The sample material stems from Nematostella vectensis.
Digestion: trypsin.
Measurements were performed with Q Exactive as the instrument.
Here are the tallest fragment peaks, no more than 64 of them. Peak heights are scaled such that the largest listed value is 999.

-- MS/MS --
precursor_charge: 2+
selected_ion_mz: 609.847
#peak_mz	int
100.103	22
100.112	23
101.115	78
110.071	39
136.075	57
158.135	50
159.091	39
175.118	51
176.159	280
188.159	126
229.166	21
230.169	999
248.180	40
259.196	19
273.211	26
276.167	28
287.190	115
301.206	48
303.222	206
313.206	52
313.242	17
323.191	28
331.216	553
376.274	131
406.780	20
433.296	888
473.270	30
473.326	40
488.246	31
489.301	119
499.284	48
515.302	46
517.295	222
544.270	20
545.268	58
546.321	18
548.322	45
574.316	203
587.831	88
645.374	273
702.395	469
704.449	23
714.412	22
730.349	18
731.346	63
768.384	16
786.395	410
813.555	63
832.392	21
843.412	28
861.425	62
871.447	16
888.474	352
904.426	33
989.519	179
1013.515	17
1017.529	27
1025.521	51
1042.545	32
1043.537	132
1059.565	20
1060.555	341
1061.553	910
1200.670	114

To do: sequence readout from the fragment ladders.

The 2+ precursor ion, m/z 609.847, has neutral mass 1217.679 Da.

y series, read from the C-terminus, beginning at water plus a proton (19.018):
y1 376.274: +357.256 = K(+229.16)
y2 433.296: +57.022 = G
y3 548.322: +115.026 = D
y4 645.374: +97.052 = P
y5 702.395: +57.021 = G
y6 888.474: +186.079 = W
Last y -> MH+ (whole peptide): 330.21 = T with the terminal +229.16

Start at 1.007 (a proton) and follow the b series from the N-terminus:
b1 331.216: +330.209 = T with the terminal +229.16
b2 517.295: +186.079 = W
b3 574.316: +57.021 = G
b5 786.395: +212.079 = possibly D + P
b6 843.412: +57.017 = G
From the last b ion to the whole peptide (MH+ - H2O): 357.26 = K(+229.16)

Result: (tmt)-TWGPDGK(tmt), 1217.681 Da (calculated).

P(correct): 99%
Fragment annotation:
- immonium W, 159.091
- tag ion, 230.169
- a1, 303.222
- y4(2+), 323.191
- b1, 331.216
- y1, 376.274
- y2, 433.296
- a2, 489.301
- b2-18, 499.284
- b2, 517.295
- a3, 546.321
- y3, 548.322
- b3, 574.316
- y4, 645.374
- y5, 702.395
- b5-18, 768.384
- b5, 786.395
- b6, 843.412
- y6-17, 871.447
- y6, 888.474